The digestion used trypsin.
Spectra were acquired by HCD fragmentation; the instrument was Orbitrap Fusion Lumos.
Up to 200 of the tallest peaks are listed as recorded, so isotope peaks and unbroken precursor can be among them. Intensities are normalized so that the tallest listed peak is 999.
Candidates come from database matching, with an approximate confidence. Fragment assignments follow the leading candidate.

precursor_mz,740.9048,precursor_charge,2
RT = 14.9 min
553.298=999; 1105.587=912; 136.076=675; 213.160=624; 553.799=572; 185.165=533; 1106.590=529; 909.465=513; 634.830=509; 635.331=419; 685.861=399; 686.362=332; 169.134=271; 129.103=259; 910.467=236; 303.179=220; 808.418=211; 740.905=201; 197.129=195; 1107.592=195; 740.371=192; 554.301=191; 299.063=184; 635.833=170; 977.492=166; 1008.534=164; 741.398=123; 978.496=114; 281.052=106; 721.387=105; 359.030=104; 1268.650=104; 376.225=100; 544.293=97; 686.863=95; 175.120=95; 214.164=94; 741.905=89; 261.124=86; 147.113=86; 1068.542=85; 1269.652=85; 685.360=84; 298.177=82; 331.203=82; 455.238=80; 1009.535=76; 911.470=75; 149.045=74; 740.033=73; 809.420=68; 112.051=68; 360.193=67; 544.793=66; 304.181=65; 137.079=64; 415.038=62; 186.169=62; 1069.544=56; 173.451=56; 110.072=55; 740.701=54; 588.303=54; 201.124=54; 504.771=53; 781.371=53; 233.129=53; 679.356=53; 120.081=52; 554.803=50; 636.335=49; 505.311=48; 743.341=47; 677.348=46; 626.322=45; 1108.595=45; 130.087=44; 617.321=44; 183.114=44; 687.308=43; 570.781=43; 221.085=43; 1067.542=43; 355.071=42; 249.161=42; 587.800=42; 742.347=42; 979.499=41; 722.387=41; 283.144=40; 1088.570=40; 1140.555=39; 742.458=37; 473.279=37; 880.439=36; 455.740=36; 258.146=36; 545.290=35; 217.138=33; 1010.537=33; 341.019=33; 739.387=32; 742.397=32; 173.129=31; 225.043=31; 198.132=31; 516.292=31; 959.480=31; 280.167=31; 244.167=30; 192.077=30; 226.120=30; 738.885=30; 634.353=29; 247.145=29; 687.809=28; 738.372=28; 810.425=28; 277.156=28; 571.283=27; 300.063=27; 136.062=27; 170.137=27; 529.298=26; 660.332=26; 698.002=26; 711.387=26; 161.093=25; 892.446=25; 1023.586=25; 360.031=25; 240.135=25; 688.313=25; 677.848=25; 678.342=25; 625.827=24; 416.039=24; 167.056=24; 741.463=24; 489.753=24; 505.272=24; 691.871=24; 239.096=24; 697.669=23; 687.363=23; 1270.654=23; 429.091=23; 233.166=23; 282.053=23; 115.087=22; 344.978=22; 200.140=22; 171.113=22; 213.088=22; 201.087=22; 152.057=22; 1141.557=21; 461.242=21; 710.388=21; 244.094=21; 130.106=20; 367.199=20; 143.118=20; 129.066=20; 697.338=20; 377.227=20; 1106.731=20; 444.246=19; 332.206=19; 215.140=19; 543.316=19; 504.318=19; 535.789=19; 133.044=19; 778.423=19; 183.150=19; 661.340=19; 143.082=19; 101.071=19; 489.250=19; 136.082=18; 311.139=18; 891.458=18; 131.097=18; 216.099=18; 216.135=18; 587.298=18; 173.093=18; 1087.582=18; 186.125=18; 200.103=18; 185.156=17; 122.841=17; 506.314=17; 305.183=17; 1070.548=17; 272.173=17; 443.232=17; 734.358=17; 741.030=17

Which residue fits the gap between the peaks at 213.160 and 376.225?
The distance between the peaks is 163.065, which fits the residue mass of tyrosine (Y), 163.063.

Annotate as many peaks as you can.
m/z 147.113: y1 +K
m/z 505.311: y4 +TTR
m/z 634.353: y5 +E
m/z 721.387: y6 +S
m/z 808.418: y7 +S
m/z 909.465: y8 +T
m/z 455.238: y8²⁺
m/z 1008.534: y9 +V
m/z 504.771: y9²⁺
m/z 1105.587: y10 +P
m/z 553.298: y10²⁺
m/z 1268.650: y11 +Y
m/z 634.830: y11²⁺
m/z 213.160: b2 +VL
m/z 376.225: b3 +Y
m/z 473.279: b4 +P
m/z 129.103: y1-H2O
m/z 130.087: y1-NH3
m/z 617.321: y5-NH3
m/z 891.458: y8-H2O
m/z 892.446: y8-NH3
m/z 1087.582: y10-H2O
m/z 1088.570: y10-NH3
m/z 544.293: y10-H2O²⁺
m/z 625.827: y11-H2O²⁺
m/z 626.322: y11-NH3²⁺
m/z 185.165: a2
m/z 740.905: precursor²⁺
m/z 169.134: int PV-CO
m/z 173.129: int VT-CO
m/z 183.114: int VT-H2O
m/z 197.129: int PV
m/z 201.124: int VT
m/z 233.129: int YP-CO
m/z 249.161: int LY-CO
m/z 261.124: int YP
m/z 277.156: int LY
m/z 280.167: int PVT-H2O
m/z 298.177: int PVT
m/z 360.193: int YPV
m/z 461.242: int YPVT
m/z 136.076: Imm-Y
m/z 130.106: y1-H2O iso1
m/z 137.079: Imm-Y iso1
m/z 170.137: int PV-CO iso1
m/z 186.169: a2 iso1
m/z 198.132: int PV iso1
m/z 214.164: b2 iso1
m/z 377.227: b3 iso1
m/z 455.740: y8²⁺ iso1
m/z 505.272: y9²⁺ iso1
m/z 506.314: y4 iso1
m/z 544.793: y10-H2O²⁺ iso1
m/z 545.290: y10-H2O²⁺ iso2
m/z 553.799: y10²⁺ iso1
m/z 554.301: y10²⁺ iso2
m/z 554.803: y10²⁺ iso3
m/z 635.331: y11²⁺ iso1
m/z 635.833: y11²⁺ iso2
m/z 636.335: y11²⁺ iso3
m/z 722.387: y6 iso1
m/z 809.420: y7 iso1
m/z 810.425: y7 iso2
m/z 910.467: y8 iso1
m/z 911.470: y8 iso2
m/z 1009.535: y9 iso1
m/z 1010.537: y9 iso2
m/z 1106.590: y10 iso1
m/z 1107.592: y10 iso2
m/z 1108.595: y10 iso3
m/z 1269.652: y11 iso1
m/z 1270.654: y11 iso2

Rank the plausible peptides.
VLYPVTSSETTRK (secure)

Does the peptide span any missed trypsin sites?
Missed cleavage count: 1; located after R12.